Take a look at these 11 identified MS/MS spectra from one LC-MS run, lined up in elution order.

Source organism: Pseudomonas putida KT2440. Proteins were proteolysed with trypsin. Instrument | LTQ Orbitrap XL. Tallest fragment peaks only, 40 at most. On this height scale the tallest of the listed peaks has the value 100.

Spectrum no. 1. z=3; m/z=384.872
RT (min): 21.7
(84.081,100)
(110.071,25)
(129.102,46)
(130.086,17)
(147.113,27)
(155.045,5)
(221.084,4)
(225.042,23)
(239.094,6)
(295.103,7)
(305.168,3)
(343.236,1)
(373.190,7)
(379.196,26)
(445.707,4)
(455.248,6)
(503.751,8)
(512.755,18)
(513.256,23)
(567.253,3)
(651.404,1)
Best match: KDGKDHEPVK (99%)
PTMs: none | Chemical formula: C49H81N15O17 | Bonds covered: 5 of 9 | Precursor neutral mass: 1151.594 Da | Order not fixed by the main ion series: G3-D5, H6-E7, P8-V9
Identified fragments:
(84.081,100) [imm(K-NH3)]
(110.071,25) [imm(H)]
(129.102,46) [y1-H2O]
(130.086,17) [y1-NH3]
(147.113,27) [y1]
(155.045,5) [n/a]
(221.084,4) [n/a]
(225.042,23) [n/a]
(239.094,6) [n/a]
(295.103,7) [n/a]
(305.168,3) [y5++]
(343.236,1) [y3]
(373.190,7) [n/a]
(379.196,26) [prec-NH3+++]
(445.707,4) [b8-NH3++]
(455.248,6) [y8++]
(503.751,8) [b9++]
(512.755,18) [y9++]
(513.256,23) [y9++ M+1]
(567.253,3) [n/a]
(651.404,1) [n/a]

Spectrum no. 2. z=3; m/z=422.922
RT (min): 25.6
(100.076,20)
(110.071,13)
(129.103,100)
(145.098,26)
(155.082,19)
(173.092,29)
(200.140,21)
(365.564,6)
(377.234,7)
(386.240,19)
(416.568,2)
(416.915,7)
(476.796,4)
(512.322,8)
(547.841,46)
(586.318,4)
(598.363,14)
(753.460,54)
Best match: ATAAAKPAAKPAAK (95%)
PTMs: none | Chemical formula: C56H99N17O16 | Bonds covered: 7 of 13 | Precursor neutral mass: 1265.744 Da | Order not fixed by the main ion series: A5-K6, P7-K10, A12-K14
Identified fragments:
(100.076,20) [n/a]
(110.071,13) [n/a]
(129.103,100) [y1-H2O]
(145.098,26) [y3++]
(155.082,19) [b2-H2O]
(173.092,29) [b2]
(200.140,21) [y2-H2O]
(365.564,6) [y12+++]
(377.234,7) [y8++]
(386.240,19) [y4]
(416.568,2) [n/a]
(416.915,7) [prec-H2O+++]
(476.796,4) [y10++]
(512.322,8) [y11++]
(547.841,46) [y12++]
(586.318,4) [n/a]
(598.363,14) [y13++]
(753.460,54) [y8]

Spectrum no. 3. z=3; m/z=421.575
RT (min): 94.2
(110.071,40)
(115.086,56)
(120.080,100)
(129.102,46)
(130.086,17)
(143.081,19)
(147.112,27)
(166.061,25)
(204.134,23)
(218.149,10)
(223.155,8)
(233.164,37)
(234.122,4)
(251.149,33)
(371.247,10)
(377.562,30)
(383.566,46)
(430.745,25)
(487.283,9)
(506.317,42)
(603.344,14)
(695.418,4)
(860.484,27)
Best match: AAFLSAVAKGEAK (99%)
PTMs: none | Chemical formula: C57H95N15O17 | Bonds covered: 6 of 12 | Precursor neutral mass: 1261.703 Da | Order not fixed by the main ion series: S5-V7, A8-E11
Identified fragments:
(110.071,40) [n/a]
(115.086,56) [a2]
(120.080,100) [imm(F)]
(129.102,46) [y1-H2O]
(130.086,17) [y1-NH3]
(143.081,19) [b2]
(147.112,27) [y1]
(166.061,25) [n/a]
(204.134,23) [n/a]
(218.149,10) [y2]
(223.155,8) [n/a]
(233.164,37) [n/a]
(234.122,4) [n/a]
(251.149,33) [n/a]
(371.247,10) [n/a]
(377.562,30) [n/a]
(383.566,46) [n/a]
(430.745,25) [y9++]
(487.283,9) [y10++]
(506.317,42) [n/a]
(603.344,14) [y6]
(695.418,4) [n/a]
(860.484,27) [y9]

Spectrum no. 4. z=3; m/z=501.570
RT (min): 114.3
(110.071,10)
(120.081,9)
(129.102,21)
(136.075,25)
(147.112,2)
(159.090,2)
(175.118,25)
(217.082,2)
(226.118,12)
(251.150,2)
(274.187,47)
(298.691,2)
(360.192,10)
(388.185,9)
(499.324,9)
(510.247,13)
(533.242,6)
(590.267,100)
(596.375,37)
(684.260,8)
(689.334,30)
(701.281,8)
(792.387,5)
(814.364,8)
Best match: TDGQAGGNIVGGWDR (90%)
PTMs: none | Chemical formula: C62H95N21O23 | Bonds covered: 6 of 14 | Precursor neutral mass: 1501.688 Da | Order not fixed by the main ion series: T1-D2, G3-N8, G12-D14
Identified fragments:
(110.071,10) [n/a]
(120.081,9) [n/a]
(129.102,21) [n/a]
(136.075,25) [n/a]
(147.112,2) [n/a]
(159.090,2) [imm(W)]
(175.118,25) [y1]
(217.082,2) [b2]
(226.118,12) [n/a]
(251.150,2) [n/a]
(274.187,47) [n/a]
(298.691,2) [n/a]
(360.192,10) [n/a]
(388.185,9) [n/a]
(499.324,9) [n/a]
(510.247,13) [n/a]
(533.242,6) [y4]
(590.267,100) [y5]
(596.375,37) [n/a]
(684.260,8) [b8-NH3]
(689.334,30) [y6]
(701.281,8) [b8]
(792.387,5) [n/a]
(814.364,8) [b9]

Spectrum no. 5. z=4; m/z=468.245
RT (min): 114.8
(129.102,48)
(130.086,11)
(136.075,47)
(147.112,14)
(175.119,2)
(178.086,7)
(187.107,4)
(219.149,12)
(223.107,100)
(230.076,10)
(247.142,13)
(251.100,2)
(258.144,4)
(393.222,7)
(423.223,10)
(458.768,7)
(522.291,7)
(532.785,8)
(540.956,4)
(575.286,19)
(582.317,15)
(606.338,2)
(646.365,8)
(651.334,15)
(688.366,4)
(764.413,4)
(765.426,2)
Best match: SYNDVKVGDKIEVFEK (99%)
PTMs: none | Chemical formula: C84H132N20O28 | Bonds covered: 9 of 15 | Precursor neutral mass: 1868.951 Da | Order not fixed by the main ion series: S1-Y2, N3-V5, G8-K10, F14-E15
Identified fragments:
(129.102,48) [y1-H2O]
(130.086,11) [y1-NH3]
(136.075,47) [imm(Y)]
(147.112,14) [y1]
(175.119,2) [n/a]
(178.086,7) [n/a]
(187.107,4) [n/a]
(219.149,12) [int VF-CO]
(223.107,100) [a2]
(230.076,10) [int ND]
(247.142,13) [int VF]
(251.100,2) [b2]
(258.144,4) [y2-H2O]
(393.222,7) [n/a]
(423.223,10) [y3]
(458.768,7) [n/a]
(522.291,7) [y4]
(532.785,8) [y9++]
(540.956,4) [n/a]
(575.286,19) [b15+++]
(582.317,15) [y10++]
(606.338,2) [n/a]
(646.365,8) [y11++]
(651.334,15) [y5]
(688.366,4) [n/a]
(764.413,4) [y6]
(765.426,2) [n/a]

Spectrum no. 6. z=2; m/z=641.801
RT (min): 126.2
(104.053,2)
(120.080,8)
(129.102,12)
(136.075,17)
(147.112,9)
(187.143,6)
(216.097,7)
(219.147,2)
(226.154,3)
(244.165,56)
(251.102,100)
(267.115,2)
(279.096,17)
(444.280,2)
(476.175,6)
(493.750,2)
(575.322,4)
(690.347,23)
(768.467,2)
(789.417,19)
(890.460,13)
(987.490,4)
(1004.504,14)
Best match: DYNTVDMSLPK (99%)
PTMs: none | Chemical formula: C55H87N13O20S | Bonds covered: 8 of 10 | Precursor neutral mass: 1281.587 Da | Order not fixed by the main ion series: D1-Y2, S8-L9
Identified fragments:
(104.053,2) [imm(M)]
(120.080,8) [n/a]
(129.102,12) [y1-H2O]
(136.075,17) [imm(Y)]
(147.112,9) [y1]
(187.143,6) [n/a]
(216.097,7) [int NT]
(219.147,2) [n/a]
(226.154,3) [y2-H2O]
(244.165,56) [y2]
(251.102,100) [a2]
(267.115,2) [n/a]
(279.096,17) [b2]
(444.280,2) [y4]
(476.175,6) [b4-H2O]
(493.750,2) [y9-H2O++]
(575.322,4) [y5]
(690.347,23) [y6]
(768.467,2) [n/a]
(789.417,19) [y7]
(890.460,13) [y8]
(987.490,4) [y9-NH3]
(1004.504,14) [y9]

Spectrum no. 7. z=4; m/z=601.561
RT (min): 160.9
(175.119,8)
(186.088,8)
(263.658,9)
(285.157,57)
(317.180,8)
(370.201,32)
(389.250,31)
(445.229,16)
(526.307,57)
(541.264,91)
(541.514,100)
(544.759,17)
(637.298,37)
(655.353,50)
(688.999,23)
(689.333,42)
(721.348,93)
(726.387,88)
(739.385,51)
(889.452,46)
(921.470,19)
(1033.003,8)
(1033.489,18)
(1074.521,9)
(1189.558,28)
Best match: KLPPFLFHYADGGAYAEHTLR (99%)
PTMs: none | Chemical formula: C114H163N29O29 | Bonds covered: 10 of 20 | Precursor neutral mass: 2402.215 Da | Order not fixed by the main ion series: K1-L2, P4-A10, G12-A14, T19-L20
Identified fragments:
(175.119,8) [y1]
(186.088,8) [int GGA]
(263.658,9) [y4++]
(285.157,57) [n/a]
(317.180,8) [n/a]
(370.201,32) [n/a]
(389.250,31) [y3]
(445.229,16) [y7++]
(526.307,57) [y4]
(541.264,91) [y19++++]
(541.514,100) [y19++++ M+1]
(544.759,17) [n/a]
(637.298,37) [n/a]
(655.353,50) [y5]
(688.999,23) [y18+++]
(689.333,42) [y18+++ M+1]
(721.348,93) [y19+++]
(726.387,88) [y6]
(739.385,51) [n/a]
(889.452,46) [y7]
(921.470,19) [n/a]
(1033.003,8) [y18++]
(1033.489,18) [n/a]
(1074.521,9) [y10]
(1189.558,28) [y11]

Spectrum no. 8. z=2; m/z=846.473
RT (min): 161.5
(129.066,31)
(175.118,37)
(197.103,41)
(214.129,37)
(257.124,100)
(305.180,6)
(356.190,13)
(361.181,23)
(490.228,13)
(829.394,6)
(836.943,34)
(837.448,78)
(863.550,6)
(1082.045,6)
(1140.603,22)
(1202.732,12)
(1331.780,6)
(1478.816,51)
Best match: GRPLVNLLPLEEGER (90%)
PTMs: none | Chemical formula: C74H126N22O23 | Bonds covered: 5 of 14 | Precursor neutral mass: 1690.931 Da | Order not fixed by the main ion series: G1-R2, P3-L8, P9-E11, G13-E14
Identified fragments:
(129.066,31) [n/a]
(175.118,37) [y1]
(197.103,41) [b2-NH3]
(214.129,37) [b2]
(257.124,100) [n/a]
(305.180,6) [n/a]
(356.190,13) [n/a]
(361.181,23) [y3]
(490.228,13) [y4]
(829.394,6) [y7]
(836.943,34) [n/a]
(837.448,78) [n/a]
(863.550,6) [b8]
(1082.045,6) [n/a]
(1140.603,22) [n/a]
(1202.732,12) [b11]
(1331.780,6) [b12]
(1478.816,51) [y13]

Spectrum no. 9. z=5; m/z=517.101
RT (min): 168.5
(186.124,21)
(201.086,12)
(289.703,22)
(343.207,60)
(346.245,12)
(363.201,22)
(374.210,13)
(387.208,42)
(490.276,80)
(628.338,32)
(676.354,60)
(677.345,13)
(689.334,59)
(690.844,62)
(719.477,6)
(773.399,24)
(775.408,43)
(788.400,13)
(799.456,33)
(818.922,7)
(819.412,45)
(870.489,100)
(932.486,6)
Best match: LPGKPLLLIAGKPMVQHVWEQAR (90%)
PTMs: none | Chemical formula: C120H197N33O28S | Bonds covered: 6 of 22 | Precursor neutral mass: 2580.469 Da | Order not fixed by the main ion series: L1-L7, A10-K12, P13-H17, W19-E20, Q21-R23
Identified fragments:
(186.124,21) [n/a]
(201.086,12) [n/a]
(289.703,22) [n/a]
(343.207,60) [n/a]
(346.245,12) [n/a]
(363.201,22) [n/a]
(374.210,13) [y3]
(387.208,42) [n/a]
(490.276,80) [n/a]
(628.338,32) [n/a]
(676.354,60) [n/a]
(677.345,13) [n/a]
(689.334,59) [y5]
(690.844,62) [y11++]
(719.477,6) [b7]
(773.399,24) [n/a]
(775.408,43) [n/a]
(788.400,13) [y6]
(799.456,33) [n/a]
(818.922,7) [y14++]
(819.412,45) [n/a]
(870.489,100) [n/a]
(932.486,6) [n/a]
Looks chimeric with: KRDLDFPWFPAR/3 at m/z 516.61, with 343.207 = y3; 490.276 = y4; 628.338 = b5; 676.354 = y5; 775.408 = b6

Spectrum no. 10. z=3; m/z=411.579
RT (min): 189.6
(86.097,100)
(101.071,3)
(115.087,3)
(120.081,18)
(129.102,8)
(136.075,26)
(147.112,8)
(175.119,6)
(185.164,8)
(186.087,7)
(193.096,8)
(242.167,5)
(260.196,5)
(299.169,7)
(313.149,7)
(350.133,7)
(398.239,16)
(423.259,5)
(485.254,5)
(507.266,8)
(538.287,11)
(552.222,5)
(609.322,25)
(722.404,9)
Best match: LVQGILADYLK (99%)
PTMs: none | Chemical formula: C58H97N13O16 | Bonds covered: 7 of 10 | Precursor neutral mass: 1231.715 Da | Order not fixed by the main ion series: L1-G4
Identified fragments:
(86.097,100) [imm(L/I)]
(101.071,3) [imm(Q)]
(115.087,3) [n/a]
(120.081,18) [n/a]
(129.102,8) [y1-H2O]
(136.075,26) [imm(Y)]
(147.112,8) [y1]
(175.119,6) [n/a]
(185.164,8) [a2]
(186.087,7) [int QG]
(193.096,8) [n/a]
(242.167,5) [n/a]
(260.196,5) [y2]
(299.169,7) [int QGI]
(313.149,7) [n/a]
(350.133,7) [int ADY]
(398.239,16) [b4]
(423.259,5) [y3]
(485.254,5) [n/a]
(507.266,8) [n/a]
(538.287,11) [y4]
(552.222,5) [n/a]
(609.322,25) [y5]
(722.404,9) [y6]

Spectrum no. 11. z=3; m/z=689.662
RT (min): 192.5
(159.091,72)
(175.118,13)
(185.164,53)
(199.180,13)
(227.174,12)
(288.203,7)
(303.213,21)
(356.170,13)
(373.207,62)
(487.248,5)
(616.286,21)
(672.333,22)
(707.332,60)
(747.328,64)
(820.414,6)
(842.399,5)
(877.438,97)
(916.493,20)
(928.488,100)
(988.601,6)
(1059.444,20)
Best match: HAFPYMWGSIGIGYNPEK (90%)
PTMs: none | Chemical formula: C98H135N23O25S | Bonds covered: 8 of 17 | Precursor neutral mass: 2065.964 Da | Order not fixed by the main ion series: H1-F3, P4-Y5, W7-I10, G13-Y14, P16-K18
Identified fragments:
(159.091,72) [imm(W)]
(175.118,13) [n/a]
(185.164,53) [n/a]
(199.180,13) [n/a]
(227.174,12) [n/a]
(288.203,7) [n/a]
(303.213,21) [n/a]
(356.170,13) [b3]
(373.207,62) [y3]
(487.248,5) [y4]
(616.286,21) [b5]
(672.333,22) [n/a]
(707.332,60) [y6]
(747.328,64) [b6]
(820.414,6) [y7]
(842.399,5) [n/a]
(877.438,97) [y8]
(916.493,20) [n/a]
(928.488,100) [n/a]
(988.601,6) [n/a]
(1059.444,20) [b9-H2O]